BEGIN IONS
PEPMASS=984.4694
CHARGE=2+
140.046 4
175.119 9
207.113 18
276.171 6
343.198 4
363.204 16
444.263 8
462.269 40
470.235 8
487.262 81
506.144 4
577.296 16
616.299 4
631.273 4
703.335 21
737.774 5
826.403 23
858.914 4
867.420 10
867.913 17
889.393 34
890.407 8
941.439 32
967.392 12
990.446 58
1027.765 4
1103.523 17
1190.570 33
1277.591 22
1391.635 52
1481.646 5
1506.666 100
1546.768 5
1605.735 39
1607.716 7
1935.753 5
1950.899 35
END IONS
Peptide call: SFKVDNSSLTGESEPQSR
Confidence: 99%
Chemical formula: C81H130N24O33
Precursor mass error: +0.5 ppm
Explained intensity: 78%
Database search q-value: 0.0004
Protein match: Sodium/potassium-transporting ATPase subunit alpha (NEMVEDRAFT_v1g186331, A7S6M1)
Location: 238-255
Organism: Nematostella vectensis
Fragment ions: 175.119 = y1; 207.113 = a2; 276.171 = int(FK); 343.198 = int(KVD); 363.204 = b3; 444.263 = b4-18; 462.269 = b4; 470.235 = y4-17; 487.262 = y4; 577.296 = b5; 616.299 = y5; 703.335 = y6; 858.914 = y16-17(2+); 867.420 = y16(2+); 889.393 = y8; 990.446 = y9; 1103.523 = y10; 1190.570 = y11; 1277.591 = y12; 1391.635 = y13; 1506.666 = y14; 1605.735 = y15

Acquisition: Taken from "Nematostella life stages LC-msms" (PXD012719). The sample originates from Nematostella vectensis. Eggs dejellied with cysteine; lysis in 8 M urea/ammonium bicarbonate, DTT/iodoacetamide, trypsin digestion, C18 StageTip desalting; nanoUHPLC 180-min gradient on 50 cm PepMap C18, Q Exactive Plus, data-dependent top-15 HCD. Digestion protease: trypsin. The software merged each recognised isotope cluster into one peak at charge 1.